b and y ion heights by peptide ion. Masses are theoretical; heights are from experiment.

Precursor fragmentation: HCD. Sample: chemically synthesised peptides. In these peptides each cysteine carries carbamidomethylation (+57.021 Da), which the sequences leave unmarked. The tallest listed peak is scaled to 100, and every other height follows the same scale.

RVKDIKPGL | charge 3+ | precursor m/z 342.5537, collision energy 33
132.1019	19	y1
189.1234	7	y2
250.1530	32	b4^2+
256.1768	45	b2
286.1761	100	y3
306.6950	1	b5^2+
370.7425	6	b6^2+
384.2718	28	b3
414.2711	45	y4
419.2689	2	b7^2+
447.7796	4	b8^2+
499.2987	64	b4
527.3552	6	y5
612.3828	12	b5
642.3821	4	y6
740.4777	16	b6

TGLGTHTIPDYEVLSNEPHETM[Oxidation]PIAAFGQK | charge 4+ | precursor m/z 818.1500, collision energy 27
147.1128	6	y1
479.2613	12	y4
578.7853	19	b11^2+
621.3355	19	y6
629.3086	12	y17^3+
643.3066	75	b12^2+
692.8408	31	b13^2+
721.8585	56	y13^2+
781.4203	56	b8
786.3798	12	y14^2+
830.3933	6	y22^3+
831.4723	31	y8
843.4012	25	y15^2+
886.9172	100	y16^2+
943.4593	94	y17^2+
978.5077	6	y9
992.9935	31	y18^2+
993.5000	62	b10
1057.5148	12	y19^2+
1156.5634	12	b11
1285.6060	38	b12
1384.6743	12	b13

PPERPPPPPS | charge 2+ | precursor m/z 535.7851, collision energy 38
195.1128	6	b2
203.1026	7	y2
289.1583	32	b5^2+
300.1554	24	y3
337.6847	100	b6^2+
386.2110	89	b7^2+
397.2082	10	y4
434.7374	18	b8^2+
480.2565	7	b4
487.2587	4	y9^2+
494.2609	3	y5
577.3093	8	b5
591.3137	5	y6
674.3621	19	b6
747.4148	2	y7
771.4148	11	b7
876.4574	4	y8
973.5101	27	y9

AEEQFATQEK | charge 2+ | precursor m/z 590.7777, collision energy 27
147.1128	9	y1
201.0870	93	b2
276.1554	12	y2
330.1296	25	b3
362.1872	4	y6^2+
404.2140	16	y3
426.2165	4	y7^2+
458.1881	20	b4
490.7378	11	y8^2+
505.2617	54	y4
555.2591	3	y9^2+
576.2988	81	y5
605.2566	14	b5
676.2937	4	b6
723.3672	100	y6
777.3414	2	b7
851.4258	45	y7
905.4000	1	b8
980.4683	78	y8
1034.4425	2	b9
1109.5110	2	y9

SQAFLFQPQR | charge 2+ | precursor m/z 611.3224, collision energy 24
175.1190	8	y1
216.0979	94	b2
287.1350	69	b3
303.1775	2	y2
394.7243	2	y6^2+
400.2303	71	y3
434.2034	27	b4
503.7771	5	y8^2+
528.2889	40	y4
547.2875	20	b5
567.8063	2	y9^2+
675.3573	99	y5
694.3559	10	b6
788.4413	70	y6
822.4145	10	b7
935.5098	69	y7
1006.5469	100	y8
1047.5258	1	b9

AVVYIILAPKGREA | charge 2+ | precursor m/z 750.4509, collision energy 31
171.1128	34	b2
270.1812	63	b3
364.7061	3	y7^2+
421.2481	3	y8^2+
432.2201	6	y4
433.2445	55	b4
477.7902	15	y9^2+
534.3322	13	y10^2+
534.8444	5	b10^2+
546.3286	42	b5
615.8639	30	y11^2+
657.3679	91	y6
659.4127	22	b6
665.3981	24	y12^2+
705.9270	2	b13^2+
714.9323	5	y13^2+
728.4050	82	y7
772.4968	5	b7
841.4890	87	y8
954.5731	100	y9
1067.6571	48	y10
1230.7205	36	y11
1329.7889	9	y12

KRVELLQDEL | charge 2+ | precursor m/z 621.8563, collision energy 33
132.1019	21	y1
261.1445	7	y2
285.2033	6	b2
313.7029	5	b5^2+
370.2449	12	b6^2+
376.1714	5	y3
384.2718	3	b3
434.2742	13	b7^2+
491.7876	88	b8^2+
504.2300	7	y4
513.3143	31	b4
556.3090	22	b9^2+
617.3141	2	y5
626.3984	53	b5
739.4825	100	b6
867.5411	85	b7
982.5680	84	b8
1111.6106	28	b9
1114.6102	2	y9

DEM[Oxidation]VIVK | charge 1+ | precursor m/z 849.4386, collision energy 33
147.1128	10	y1
245.0768	9	b2
246.1812	13	y2
359.2653	22	y3
392.1122	100	b3
458.3337	9	y4
491.1806	67	b4
604.2647	14	b5
605.3691	4	y5
703.3331	3	b6
734.4117	3	y6

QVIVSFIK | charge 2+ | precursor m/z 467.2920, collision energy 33
147.1128	56	y1
228.1343	16	b2
260.1969	37	y2
341.2183	3	b3
353.7285	5	y6^2+
407.2653	17	y3
494.2973	100	y4
593.3657	90	y5
706.4498	82	y6
787.4713	2	b7
805.5182	7	y7

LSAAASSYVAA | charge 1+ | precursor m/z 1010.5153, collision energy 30
201.1234	15	b2
260.1605	14	y3
272.1605	42	b3
343.1976	86	b4
414.2347	100	b5
423.2238	11	y4
501.2667	46	b6
588.2988	31	b7
751.3621	68	b8
850.4305	43	b9
921.4677	12	b10

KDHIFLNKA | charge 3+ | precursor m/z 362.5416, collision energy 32
191.0977	6	b3^2+
218.1499	68	y2
244.1292	18	b2
296.6763	3	y5^2+
321.1739	5	b5^2+
332.1928	61	y3
377.7159	3	b6^2+
381.1881	100	b3
434.7374	3	b7^2+
445.2769	42	y4
479.2613	9	y8^2+
494.2722	27	b4
592.3453	32	y5
641.3406	12	b5
705.4294	3	y6
754.4246	5	b6

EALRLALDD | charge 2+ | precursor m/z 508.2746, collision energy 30
134.0448	53	y1
201.0870	10	b2
249.0717	100	y2
362.1558	9	y3
470.2722	10	b4
583.3562	10	b5
654.3933	40	b6
702.3781	13	y6
767.4774	54	b7
815.4622	21	y7
882.5043	26	b8
886.4993	4	y8